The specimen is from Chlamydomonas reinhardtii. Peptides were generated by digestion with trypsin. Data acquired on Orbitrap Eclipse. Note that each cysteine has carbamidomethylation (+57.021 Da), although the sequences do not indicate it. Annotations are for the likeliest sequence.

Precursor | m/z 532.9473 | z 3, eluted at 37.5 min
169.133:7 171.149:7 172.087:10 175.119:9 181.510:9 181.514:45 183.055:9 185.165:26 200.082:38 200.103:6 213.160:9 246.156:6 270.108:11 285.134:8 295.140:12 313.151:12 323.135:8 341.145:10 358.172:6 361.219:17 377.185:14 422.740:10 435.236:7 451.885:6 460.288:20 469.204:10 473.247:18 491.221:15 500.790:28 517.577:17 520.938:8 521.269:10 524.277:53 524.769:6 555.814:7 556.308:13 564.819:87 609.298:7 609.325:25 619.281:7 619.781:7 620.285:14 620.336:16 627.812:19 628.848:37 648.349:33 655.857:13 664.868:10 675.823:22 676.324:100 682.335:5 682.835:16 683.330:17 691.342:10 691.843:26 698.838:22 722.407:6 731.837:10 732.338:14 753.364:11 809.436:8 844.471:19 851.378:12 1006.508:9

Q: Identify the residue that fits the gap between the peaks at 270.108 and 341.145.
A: Delta = 71.037; match: alanine (A) (residue mass 71.037).

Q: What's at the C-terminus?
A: R, arginine.

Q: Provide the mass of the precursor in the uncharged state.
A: It comes to 1595.820 Da, via (m/z − 1.00728) × 3.

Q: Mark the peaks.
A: 175.12 y1, 270.11 b3, 313.15 a4, 323.14 b4-H2O, 341.15 b4, 358.17 int. GTAQ, 361.22 y3, 377.19 b7^2+, 422.74 y8^2+, 460.29 y4, 469.20 b5, 500.79 y9^2+, 555.81 y10-H2O^2+, 556.31 y10-NH3^2+, 564.82 y10^2+, 620.34 y11-NH3^2+, 628.85 y11^2+, 648.35 y6, 655.86 y12-NH3^2+, 753.36 b7, 844.47 y8, 1006.51 b10

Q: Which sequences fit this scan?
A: (-17.03)-QGTAQQRPVGMVVSR, secure, 99%

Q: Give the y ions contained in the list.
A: y1, y3, y4, y6, y8, y9, y10 and y11.

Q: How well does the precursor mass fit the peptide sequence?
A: Error in ppm: -0.1 (calculated m/z 532.9473).